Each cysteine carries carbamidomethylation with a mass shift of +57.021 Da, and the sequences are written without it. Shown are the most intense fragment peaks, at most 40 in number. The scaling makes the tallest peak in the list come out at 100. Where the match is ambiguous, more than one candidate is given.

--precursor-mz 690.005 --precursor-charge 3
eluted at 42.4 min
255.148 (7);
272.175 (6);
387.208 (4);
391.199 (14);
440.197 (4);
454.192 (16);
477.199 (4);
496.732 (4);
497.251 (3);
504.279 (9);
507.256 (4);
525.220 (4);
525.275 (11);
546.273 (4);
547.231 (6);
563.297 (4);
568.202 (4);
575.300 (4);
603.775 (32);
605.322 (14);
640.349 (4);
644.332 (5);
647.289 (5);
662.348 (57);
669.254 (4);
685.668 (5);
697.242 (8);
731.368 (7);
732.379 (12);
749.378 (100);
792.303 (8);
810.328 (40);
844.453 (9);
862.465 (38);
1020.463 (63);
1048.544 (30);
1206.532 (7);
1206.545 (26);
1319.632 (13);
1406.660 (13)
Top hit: DEGHEELPIWISGTITDR
Confidence: 0.99
Chemical formula: C90H138N24O32 | Calculated mass: 2066.9909 Da | Cleavages seen: 11 of 17 | Neutral mass: 2066.993 Da | Residues whose order the peaks leave open: D1-E5, T16-R18
Ions assigned:
255.148 (7) ?;
272.175 (6) ?;
387.208 (4) ?;
391.199 (14) y3;
440.197 (4) ?;
454.192 (16) b8++;
477.199 (4) ?;
496.732 (4) ?;
497.251 (3) ?;
504.279 (9) y4;
507.256 (4) ?;
525.220 (4) ?;
525.275 (11) ?;
546.273 (4) ?;
547.231 (6) ?;
563.297 (4) ?;
568.202 (4) b5;
575.300 (4) ?;
603.775 (32) b10++;
605.322 (14) y5;
640.349 (4) ?;
644.332 (5) y6-H2O;
647.289 (5) ?;
662.348 (57) y6;
669.254 (4) ?;
685.668 (5) ?;
697.242 (8) b6;
731.368 (7) y7-H2O;
732.379 (12) ?;
749.378 (100) y7;
792.303 (8) ?;
810.328 (40) b7;
844.453 (9) y8-H2O;
862.465 (38) y8;
1020.463 (63) b9;
1048.544 (30) y9;
1206.532 (7) ?;
1206.545 (26) b10;
1319.632 (13) b11;
1406.660 (13) b12

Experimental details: The sample was prepared from Caulobacter vibrioides NA1000. Recorded for this sample: strain: NA1000; material: whole cells. Digestion was done with trypsin. MS used: timsTOF Pro.